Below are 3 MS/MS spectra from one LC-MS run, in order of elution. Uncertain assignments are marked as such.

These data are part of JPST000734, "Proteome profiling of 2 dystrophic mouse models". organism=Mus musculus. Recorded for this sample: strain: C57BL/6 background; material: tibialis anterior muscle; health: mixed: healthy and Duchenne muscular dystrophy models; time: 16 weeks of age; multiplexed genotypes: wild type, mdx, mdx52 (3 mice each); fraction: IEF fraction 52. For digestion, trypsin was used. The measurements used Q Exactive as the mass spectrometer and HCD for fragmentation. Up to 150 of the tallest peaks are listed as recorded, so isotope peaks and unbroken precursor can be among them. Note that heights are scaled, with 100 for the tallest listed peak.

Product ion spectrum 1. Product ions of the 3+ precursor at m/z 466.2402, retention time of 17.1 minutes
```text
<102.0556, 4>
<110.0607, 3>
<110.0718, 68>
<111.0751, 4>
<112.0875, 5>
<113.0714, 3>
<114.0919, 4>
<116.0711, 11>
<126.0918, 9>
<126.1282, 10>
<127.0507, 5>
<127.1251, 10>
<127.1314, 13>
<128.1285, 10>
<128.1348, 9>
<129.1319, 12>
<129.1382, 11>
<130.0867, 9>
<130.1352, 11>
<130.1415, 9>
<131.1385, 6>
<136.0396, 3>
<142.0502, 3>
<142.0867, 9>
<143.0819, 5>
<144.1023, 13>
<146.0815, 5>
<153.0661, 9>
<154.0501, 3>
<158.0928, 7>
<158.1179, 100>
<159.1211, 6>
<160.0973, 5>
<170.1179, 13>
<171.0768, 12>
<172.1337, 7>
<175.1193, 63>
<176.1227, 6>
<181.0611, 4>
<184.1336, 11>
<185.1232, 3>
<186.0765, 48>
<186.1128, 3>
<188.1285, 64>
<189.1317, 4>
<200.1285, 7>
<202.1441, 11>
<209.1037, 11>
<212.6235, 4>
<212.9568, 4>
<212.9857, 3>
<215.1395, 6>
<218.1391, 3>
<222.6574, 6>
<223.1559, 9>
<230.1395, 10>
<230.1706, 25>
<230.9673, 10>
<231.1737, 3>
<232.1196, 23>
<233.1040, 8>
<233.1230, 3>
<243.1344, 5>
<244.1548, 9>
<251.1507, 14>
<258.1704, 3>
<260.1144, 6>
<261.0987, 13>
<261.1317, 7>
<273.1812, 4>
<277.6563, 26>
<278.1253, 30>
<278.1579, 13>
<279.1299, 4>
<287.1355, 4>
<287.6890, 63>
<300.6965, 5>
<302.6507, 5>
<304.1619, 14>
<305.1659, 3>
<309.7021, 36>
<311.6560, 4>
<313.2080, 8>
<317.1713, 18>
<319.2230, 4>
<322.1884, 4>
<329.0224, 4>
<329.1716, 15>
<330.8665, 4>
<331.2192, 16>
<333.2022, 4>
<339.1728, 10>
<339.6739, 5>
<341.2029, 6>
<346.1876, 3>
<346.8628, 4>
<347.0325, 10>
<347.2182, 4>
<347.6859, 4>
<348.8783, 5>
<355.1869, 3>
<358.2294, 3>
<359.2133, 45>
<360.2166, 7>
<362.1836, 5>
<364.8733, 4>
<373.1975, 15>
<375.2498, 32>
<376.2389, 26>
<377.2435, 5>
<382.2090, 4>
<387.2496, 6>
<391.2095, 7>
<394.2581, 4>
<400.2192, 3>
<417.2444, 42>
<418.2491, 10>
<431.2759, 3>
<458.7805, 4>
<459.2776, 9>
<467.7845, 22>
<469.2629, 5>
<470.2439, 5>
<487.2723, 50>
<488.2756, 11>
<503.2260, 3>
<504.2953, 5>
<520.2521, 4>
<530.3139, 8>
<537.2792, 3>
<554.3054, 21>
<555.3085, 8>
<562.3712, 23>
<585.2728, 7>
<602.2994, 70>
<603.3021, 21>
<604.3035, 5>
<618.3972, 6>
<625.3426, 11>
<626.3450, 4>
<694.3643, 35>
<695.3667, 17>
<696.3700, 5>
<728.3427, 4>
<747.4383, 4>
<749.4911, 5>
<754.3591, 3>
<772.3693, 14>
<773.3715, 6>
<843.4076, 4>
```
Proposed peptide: [TMT6plex]-EQDTS[Dehydrated]AHLER
Estimated confidence: 90%
Modifications: a TMT 6/10/11-plex tag on the N-terminus and dehydration on S5; Error: +3.0 ppm; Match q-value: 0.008; Order taken from the database: none
Assigned peaks: 602.30 is b3, 110.07 is immonium H, 175.12 is y1, 487.27 is b2, 359.21 is b1, 417.24 is y3, 694.36 is y6, 278.13 is int S[Dehydrated]AH, 277.66 is y4 2+, 230.17 is whole tag, 603.30 is b3 M+1, 554.31 is y4, 695.37 is y6 M+1, 331.22 is a1, 772.37 is b5, 304.16 is y2, 278.16 is y4 2+ M+1, 127.13 is reporter, 129.13 is reporter, 625.34 is y5, 129.14 is reporter, 130.14 is reporter, 488.28 is b2 M+1, 126.13 is reporter, 127.13 is reporter, 128.13 is reporter, 418.25 is y3 M+1, 339.17 is y6-NH3 2+, 130.14 is reporter, 459.28 is a2, 128.13 is reporter, 555.31 is y4 M+1, 585.27 is b3-NH3, 158.09 is y1-NH3, 360.22 is b1 M+1, 391.21 is int S[Dehydrated]AHL, 773.37 is b5 M+1, 260.11 is int S[Dehydrated]AH-H2O, 176.12 is y1 M+1, 131.14 is reporter, 604.30 is b3 M+2, 339.67 is y6-NH3 2+ M+1, 469.26 is b2-H2O, 112.09 is immonium R-NH3, 696.37 is y6 M+2, 470.24 is b2-NH3, 347.69 is y6 2+, 102.06 is immonium E, 626.35 is y5 M+1, 279.13 is int S[Dehydrated]AH M+1, 843.41 is b6, 111.08 is immonium H M+1, 287.14 is y2-NH3, 322.19 is int AHL, 400.22 is y3-NH3, 537.28 is y4-NH3, 754.36 is b5-H2O, 305.17 is y2 M+1, 231.17 is whole tag M+1

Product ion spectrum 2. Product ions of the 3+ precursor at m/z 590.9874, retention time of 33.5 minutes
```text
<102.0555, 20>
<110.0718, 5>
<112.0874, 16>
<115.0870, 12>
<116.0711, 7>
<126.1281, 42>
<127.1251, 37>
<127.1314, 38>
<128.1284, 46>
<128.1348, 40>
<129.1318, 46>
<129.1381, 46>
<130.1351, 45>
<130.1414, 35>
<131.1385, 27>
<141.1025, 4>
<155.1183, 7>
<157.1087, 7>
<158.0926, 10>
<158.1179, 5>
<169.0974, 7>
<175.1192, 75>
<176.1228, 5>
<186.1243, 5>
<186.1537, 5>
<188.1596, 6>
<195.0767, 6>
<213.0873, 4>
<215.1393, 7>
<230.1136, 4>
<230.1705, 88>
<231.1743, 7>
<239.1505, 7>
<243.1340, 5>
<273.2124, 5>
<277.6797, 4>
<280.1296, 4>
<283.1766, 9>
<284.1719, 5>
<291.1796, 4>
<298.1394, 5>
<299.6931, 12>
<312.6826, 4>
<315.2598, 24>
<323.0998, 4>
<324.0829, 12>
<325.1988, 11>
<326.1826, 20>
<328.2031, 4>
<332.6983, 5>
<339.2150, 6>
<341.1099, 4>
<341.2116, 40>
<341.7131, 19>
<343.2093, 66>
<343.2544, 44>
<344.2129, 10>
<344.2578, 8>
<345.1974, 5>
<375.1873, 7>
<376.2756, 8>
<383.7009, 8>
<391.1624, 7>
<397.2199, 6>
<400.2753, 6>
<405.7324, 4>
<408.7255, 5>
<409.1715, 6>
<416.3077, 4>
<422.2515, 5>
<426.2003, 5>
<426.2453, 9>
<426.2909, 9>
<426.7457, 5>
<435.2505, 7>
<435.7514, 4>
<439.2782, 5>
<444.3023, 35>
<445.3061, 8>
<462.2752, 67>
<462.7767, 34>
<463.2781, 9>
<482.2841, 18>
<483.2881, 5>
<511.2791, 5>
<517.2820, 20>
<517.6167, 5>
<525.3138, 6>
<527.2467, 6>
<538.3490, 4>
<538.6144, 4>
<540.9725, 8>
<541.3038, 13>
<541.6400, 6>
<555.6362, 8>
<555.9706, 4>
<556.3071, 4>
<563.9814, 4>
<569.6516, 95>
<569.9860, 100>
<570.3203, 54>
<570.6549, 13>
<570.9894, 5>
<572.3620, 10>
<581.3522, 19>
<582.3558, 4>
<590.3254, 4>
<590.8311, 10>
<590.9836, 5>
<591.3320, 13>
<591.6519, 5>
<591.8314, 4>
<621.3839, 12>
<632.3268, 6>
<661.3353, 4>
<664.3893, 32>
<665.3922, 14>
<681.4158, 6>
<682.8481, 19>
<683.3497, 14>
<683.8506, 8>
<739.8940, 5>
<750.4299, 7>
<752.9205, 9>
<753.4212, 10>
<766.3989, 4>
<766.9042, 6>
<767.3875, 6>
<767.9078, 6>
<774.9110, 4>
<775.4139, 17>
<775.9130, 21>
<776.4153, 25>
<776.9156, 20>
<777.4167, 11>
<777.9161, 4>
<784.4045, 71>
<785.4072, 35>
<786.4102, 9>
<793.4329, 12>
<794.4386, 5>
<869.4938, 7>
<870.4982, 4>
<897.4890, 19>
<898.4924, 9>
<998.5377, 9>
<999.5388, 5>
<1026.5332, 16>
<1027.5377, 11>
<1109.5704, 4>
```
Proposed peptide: [TMT6plex]-LTQD[Dehydrated]DLEM[Oxidation]VRPAR
Estimated confidence: 45%
Could also be: [TMT6plex]-LTQDD[Dehydrated]LEM[Oxidation]VRPAR, probability 45%
The peaks do not settle the modification site.
Source protein: Titin (Ttn, A2ASS6); Protein positions: 33844-33856
Assigned peaks, assuming the first: 569.99 is prec-CH4SO 3+ M+1, 569.65 is prec-CH4SO 3+, 230.17 is whole tag, 175.12 is y1, 784.40 is b5, 343.21 is y3, 570.32 is prec-CH4SO 3+ M+2, 129.14 is reporter, 128.13 is reporter, 129.13 is reporter, 130.14 is reporter, 343.25 is b1, 126.13 is reporter, 128.13 is reporter, 127.13 is reporter, 127.13 is reporter, 785.41 is b5 M+1, 130.14 is reporter, 444.30 is b2, 131.14 is reporter, 315.26 is a1, 326.18 is y3-NH3, 102.06 is immonium E, 897.49 is b6, 581.35 is y5-NH3, 482.28 is y4-NH3, 1026.53 is b7, 112.09 is immonium R-NH3, 570.65 is prec-CH4SO 3+ M+3, 299.69 is y5 2+, 1027.54 is b7 M+1, 325.20 is y3-H2O, 572.36 is b3, 158.09 is y1-NH3, 344.21 is y3 M+1, 998.54 is a7, 426.29 is b2-H2O, 898.49 is b6 M+1, 786.41 is b5 M+2, 344.26 is b1 M+1, 445.31 is b2 M+1, 157.11 is y1-H2O, 231.17 is whole tag M+1, 869.49 is a6, 681.42 is y6-CH4SO, 590.98 is prec 3+, 483.29 is y4-NH3 M+1, 176.12 is y1 M+1, 999.54 is a7 M+1, 766.40 is b5-H2O, 1109.57 is b8-CH4SO, 870.50 is a6 M+1, 416.31 is a2, 582.36 is y5-NH3 M+1, 341.11 is int QD[Dehydrated]D, 291.18 is y5-NH3 2+

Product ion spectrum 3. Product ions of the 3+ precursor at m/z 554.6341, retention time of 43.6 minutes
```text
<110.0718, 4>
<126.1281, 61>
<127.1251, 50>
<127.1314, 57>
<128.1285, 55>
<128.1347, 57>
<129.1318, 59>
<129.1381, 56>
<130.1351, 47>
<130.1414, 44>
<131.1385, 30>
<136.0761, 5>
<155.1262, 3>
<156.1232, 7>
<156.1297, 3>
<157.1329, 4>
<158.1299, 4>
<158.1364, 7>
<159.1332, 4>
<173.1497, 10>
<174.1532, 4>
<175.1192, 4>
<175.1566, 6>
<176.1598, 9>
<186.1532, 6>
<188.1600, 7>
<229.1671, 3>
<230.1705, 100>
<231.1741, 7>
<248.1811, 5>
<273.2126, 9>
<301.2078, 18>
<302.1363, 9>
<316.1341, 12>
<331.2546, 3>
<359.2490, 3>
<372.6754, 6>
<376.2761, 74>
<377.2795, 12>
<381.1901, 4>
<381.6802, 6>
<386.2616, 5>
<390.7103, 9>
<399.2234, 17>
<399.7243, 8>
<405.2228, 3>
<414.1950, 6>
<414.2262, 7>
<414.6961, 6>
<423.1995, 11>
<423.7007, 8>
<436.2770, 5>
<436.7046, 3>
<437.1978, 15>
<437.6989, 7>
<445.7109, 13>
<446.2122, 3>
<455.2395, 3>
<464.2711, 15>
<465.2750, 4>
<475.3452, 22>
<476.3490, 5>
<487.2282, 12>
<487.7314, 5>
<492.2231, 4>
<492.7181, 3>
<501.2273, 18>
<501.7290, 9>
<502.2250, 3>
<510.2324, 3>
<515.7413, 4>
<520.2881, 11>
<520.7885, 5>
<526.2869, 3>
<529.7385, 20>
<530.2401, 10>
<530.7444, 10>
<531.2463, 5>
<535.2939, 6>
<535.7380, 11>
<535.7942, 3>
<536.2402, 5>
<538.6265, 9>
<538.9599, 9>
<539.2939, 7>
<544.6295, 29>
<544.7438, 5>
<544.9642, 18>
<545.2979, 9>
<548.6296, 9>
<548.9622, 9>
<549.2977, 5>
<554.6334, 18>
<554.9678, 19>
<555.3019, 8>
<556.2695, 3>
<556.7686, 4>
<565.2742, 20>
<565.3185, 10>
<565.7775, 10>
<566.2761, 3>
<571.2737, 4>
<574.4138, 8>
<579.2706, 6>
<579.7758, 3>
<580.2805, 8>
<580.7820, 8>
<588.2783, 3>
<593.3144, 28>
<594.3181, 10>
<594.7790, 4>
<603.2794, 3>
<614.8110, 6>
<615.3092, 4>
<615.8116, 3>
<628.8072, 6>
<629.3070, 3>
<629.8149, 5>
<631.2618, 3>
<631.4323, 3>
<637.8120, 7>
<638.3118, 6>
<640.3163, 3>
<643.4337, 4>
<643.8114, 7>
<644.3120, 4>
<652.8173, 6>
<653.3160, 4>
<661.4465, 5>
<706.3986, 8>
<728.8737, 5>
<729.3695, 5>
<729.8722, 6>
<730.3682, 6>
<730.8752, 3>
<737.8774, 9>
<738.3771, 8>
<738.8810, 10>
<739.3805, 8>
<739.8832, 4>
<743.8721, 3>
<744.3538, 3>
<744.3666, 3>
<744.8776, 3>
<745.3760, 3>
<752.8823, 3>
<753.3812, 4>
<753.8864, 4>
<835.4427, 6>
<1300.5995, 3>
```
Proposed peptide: unidentified